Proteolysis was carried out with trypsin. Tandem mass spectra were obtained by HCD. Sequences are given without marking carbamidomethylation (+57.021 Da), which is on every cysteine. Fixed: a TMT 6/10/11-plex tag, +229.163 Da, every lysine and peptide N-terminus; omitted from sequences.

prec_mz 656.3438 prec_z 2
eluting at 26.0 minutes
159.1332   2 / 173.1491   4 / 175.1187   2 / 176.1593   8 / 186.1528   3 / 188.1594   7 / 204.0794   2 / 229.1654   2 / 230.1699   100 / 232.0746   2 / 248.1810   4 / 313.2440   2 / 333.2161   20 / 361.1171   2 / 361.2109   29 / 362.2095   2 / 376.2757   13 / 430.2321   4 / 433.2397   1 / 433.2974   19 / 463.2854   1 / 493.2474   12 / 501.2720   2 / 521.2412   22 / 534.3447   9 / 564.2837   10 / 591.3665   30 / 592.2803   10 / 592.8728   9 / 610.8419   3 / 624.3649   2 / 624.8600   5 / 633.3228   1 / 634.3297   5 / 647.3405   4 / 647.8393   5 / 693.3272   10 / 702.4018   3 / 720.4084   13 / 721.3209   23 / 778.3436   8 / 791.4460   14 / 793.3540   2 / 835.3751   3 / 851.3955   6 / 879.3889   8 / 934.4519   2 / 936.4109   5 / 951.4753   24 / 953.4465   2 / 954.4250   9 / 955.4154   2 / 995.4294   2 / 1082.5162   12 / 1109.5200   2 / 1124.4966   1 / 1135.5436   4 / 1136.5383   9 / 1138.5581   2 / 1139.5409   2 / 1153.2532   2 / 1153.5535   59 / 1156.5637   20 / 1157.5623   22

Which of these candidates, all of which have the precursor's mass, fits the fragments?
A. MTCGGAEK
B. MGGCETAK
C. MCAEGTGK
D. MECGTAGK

Answer: C (MCAEGTGK).

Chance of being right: 99%
Ions assigned:
- 376.2757: y1
- 433.2974: y2
- 534.3447: y3
- 591.3665: y4
- 720.4084: y5
- 791.4460: y6
- 951.4753: y7
- 361.2109: b1
- 521.2412: b2
- 592.2803: b3
- 721.3209: b4
- 778.3436: b5
- 879.3889: b6
- 936.4109: b7
- 702.4018: y5-H2O
- 934.4519: y7-NH3
- 333.2161: a1
- 493.2474: a2
- 564.2837: a3
- 693.3272: a4
- 851.3955: a6
- 647.3405: precursor-H2O^2
- 204.0794: internal CA-CO
- 232.0746: internal CA
- 361.1171: internal CAE
- 230.1699: whole tag
- 647.8393: precursor-H2O^2+i